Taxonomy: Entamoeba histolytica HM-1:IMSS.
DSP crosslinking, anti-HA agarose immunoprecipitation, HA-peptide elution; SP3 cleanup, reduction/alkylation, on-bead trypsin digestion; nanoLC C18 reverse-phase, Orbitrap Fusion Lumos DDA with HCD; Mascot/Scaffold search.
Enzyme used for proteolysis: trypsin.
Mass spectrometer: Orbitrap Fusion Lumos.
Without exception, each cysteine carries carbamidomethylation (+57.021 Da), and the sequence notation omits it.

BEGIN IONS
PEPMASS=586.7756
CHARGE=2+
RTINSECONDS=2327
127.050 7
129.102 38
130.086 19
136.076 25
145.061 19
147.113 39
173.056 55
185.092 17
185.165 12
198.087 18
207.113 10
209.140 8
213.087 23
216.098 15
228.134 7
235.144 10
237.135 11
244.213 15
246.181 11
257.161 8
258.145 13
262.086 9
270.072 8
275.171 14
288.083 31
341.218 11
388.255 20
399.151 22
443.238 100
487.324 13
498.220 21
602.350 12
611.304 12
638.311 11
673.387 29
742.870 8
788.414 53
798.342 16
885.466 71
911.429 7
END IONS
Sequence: DGDPDADVLQK, very strong, 99%
Elemental formula: C48H77N13O21
Calculated monoisotopic mass: 1171.5357 Da
Precursor error: +0.8 ppm
Share of listed intensity explained: 76%
Bonds covered: 9 of 10
Protein match: Uncharacterized protein (EHI_010010, C4M0R5)
Organism: Entamoeba histolytica
Measured neutral mass: 1171.537 Da
Order taken from the database: D1-G2
Explained peaks: 443.238 = y8^2+, 885.466 = y8, 173.056 = b2, 788.414 = y7, 147.113 = y1, 129.102 = y1-H2O, 288.083 = b3, 673.387 = y6, 213.087 = int(DP), 399.151 = int(DPDA), 498.220 = int(PDADV), 388.255 = y3, 145.061 = a2, 130.086 = y1-NH3, 185.092 = int(DP-CO), 275.171 = y2, 487.324 = y4, 258.145 = y2-NH3, 611.304 = int(PDADVL), 602.350 = y5, 341.218 = int(VLQ), 270.072 = b3-H2O, 257.161 = y2-H2O